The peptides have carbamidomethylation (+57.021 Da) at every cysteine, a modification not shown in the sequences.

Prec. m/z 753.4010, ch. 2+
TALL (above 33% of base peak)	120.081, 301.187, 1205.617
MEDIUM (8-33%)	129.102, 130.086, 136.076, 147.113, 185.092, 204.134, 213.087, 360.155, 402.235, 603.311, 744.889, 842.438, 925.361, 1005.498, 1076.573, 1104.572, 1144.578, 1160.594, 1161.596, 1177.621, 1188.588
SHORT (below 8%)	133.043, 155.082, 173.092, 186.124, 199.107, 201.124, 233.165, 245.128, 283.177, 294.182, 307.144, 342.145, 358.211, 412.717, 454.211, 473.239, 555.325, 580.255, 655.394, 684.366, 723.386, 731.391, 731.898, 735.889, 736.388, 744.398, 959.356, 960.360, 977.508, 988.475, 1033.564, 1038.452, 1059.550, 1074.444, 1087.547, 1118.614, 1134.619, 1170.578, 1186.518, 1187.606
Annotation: y1 = 147.113 | y2 = 204.134 | y3 = 301.187 | y4 = 402.235 | b4 = 555.325 | b5 = 684.366 | b7 = 842.438 | b8 = 1005.498 | b9 = 1104.572 | b10 = 1205.617 | b10^2+ = 603.311 | y1-H2O = 129.102 | y1-NH3 = 130.086 | y2-H2O = 186.124 | y3-H2O = 283.177 | b7-H2O^2+ = 412.717 | b8-NH3 = 988.475 | b9-NH3 = 1087.547 | b10-H2O = 1187.606 | b10-NH3 = 1188.588 | a8 = 977.508 | a9 = 1076.573 | a10 = 1177.621 | parent-H2O^2+ = 744.398 | parent-NH3^2+ = 744.889 | int(PG) = 155.082 | int(TP) = 199.107 | int(VT) = 201.124 | immonium Y = 136.076
ID: [Carbamyl]-RLLEETGYVTPGK
Confidence in the match: tentative, 55%
Also possible: other (tentative, 45%)

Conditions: Sample from Trichoplusia ni. Sample conditions: strain: High Five cells; material: purified recombinant human UBR4/KCMF1/CALM1 complex with copurified insect proteins; extract: HisTrap affinity and size-exclusion purification. Cleavage enzyme: trypsin. Which instrument and fragmentation? Orbitrap Exploris 480 and HCD.